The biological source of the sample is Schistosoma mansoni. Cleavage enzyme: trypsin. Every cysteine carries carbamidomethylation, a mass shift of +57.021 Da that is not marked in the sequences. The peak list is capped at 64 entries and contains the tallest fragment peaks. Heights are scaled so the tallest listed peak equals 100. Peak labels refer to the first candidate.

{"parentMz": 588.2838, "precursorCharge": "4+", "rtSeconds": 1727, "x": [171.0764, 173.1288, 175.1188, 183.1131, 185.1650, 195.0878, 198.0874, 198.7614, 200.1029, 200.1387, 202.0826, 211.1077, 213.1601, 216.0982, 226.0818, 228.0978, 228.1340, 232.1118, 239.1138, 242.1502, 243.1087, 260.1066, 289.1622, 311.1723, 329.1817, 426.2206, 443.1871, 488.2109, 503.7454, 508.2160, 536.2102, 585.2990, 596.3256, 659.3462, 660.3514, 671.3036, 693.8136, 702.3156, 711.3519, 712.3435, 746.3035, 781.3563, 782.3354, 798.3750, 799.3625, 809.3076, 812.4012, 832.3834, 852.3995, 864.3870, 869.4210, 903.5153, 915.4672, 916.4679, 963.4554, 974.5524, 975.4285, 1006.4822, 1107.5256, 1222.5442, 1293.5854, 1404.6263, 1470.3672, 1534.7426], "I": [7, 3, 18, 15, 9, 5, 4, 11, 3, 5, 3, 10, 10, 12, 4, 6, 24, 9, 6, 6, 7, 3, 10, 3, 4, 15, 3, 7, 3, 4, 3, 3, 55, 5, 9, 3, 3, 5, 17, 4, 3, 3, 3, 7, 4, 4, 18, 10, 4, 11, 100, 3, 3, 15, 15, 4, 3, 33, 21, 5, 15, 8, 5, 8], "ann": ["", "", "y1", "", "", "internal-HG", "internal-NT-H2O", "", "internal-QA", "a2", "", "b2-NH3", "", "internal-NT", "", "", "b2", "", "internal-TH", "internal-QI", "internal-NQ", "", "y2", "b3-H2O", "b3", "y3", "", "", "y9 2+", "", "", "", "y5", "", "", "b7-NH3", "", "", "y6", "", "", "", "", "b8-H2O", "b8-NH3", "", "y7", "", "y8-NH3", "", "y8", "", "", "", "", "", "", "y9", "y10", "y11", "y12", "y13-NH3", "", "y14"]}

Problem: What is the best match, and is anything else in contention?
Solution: LNTSGTNQIQADTHGTDGLHNR [99%]

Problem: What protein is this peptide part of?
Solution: Putative non-canonical ubiquitin conjugating enzyme (A0A3Q0KTQ5), residues 493 to 514; number of other genes with the same peptide: 1.